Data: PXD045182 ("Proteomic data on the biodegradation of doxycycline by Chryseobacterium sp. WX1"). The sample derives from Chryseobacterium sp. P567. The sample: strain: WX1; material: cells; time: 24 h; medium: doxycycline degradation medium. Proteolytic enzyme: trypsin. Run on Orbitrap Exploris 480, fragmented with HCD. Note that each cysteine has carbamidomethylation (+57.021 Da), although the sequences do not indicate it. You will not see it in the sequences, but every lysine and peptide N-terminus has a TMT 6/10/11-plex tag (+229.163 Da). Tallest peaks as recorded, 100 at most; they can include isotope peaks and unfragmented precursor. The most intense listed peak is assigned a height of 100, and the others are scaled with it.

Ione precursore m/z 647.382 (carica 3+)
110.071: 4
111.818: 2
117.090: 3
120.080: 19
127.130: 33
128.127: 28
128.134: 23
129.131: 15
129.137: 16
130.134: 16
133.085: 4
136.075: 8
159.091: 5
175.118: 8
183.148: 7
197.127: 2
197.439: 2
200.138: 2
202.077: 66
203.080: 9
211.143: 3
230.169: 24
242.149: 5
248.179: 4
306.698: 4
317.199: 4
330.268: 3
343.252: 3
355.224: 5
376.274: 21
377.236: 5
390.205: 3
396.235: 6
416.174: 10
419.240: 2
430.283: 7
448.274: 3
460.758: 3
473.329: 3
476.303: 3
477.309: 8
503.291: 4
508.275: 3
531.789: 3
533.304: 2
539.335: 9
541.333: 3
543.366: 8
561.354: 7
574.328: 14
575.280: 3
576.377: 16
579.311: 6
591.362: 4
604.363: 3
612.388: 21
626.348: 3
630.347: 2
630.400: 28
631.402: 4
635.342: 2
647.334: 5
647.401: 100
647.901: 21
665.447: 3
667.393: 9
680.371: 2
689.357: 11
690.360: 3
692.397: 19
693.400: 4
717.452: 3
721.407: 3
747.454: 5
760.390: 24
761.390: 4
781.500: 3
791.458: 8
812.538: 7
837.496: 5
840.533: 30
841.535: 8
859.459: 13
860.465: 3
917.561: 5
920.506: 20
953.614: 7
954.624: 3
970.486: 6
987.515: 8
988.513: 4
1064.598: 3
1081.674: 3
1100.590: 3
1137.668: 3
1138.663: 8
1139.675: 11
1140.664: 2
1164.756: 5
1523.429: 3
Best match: SLLSPIIQVADAISGAR (secure)
Mods: only the fixed ones; Chemical formula: C83[13C]4H151N22[15N]O26; Calculated mass: 1939.1305 Da; Share of listed intensity explained: 42%; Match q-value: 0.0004; Observed mass: 1939.124 Da
Ion assignments: 175.118 y1; 390.205 y4; 503.291 y5; 574.328 y6; 689.357 y7; 760.390 y8; 859.459 y9; 987.515 y10; 1100.590 y11; 317.199 b1; 430.283 b2; 543.366 b3; 630.400 b4; 840.533 b6; 953.614 b7; 1081.674 b8; 970.486 y10-NH3; 612.388 b4-H2O; 812.538 a6; 230.169 intact tag; 127.130 reporter; 128.127 reporter; 128.134 reporter; 129.131 reporter; 129.137 reporter; 130.134 reporter; 631.402 b4 M+1; 690.360 y7 M+1; 761.390 y8 M+1; 841.535 b6 M+1; 860.465 y9 M+1; 954.624 b7 M+1; 988.513 y10 M+1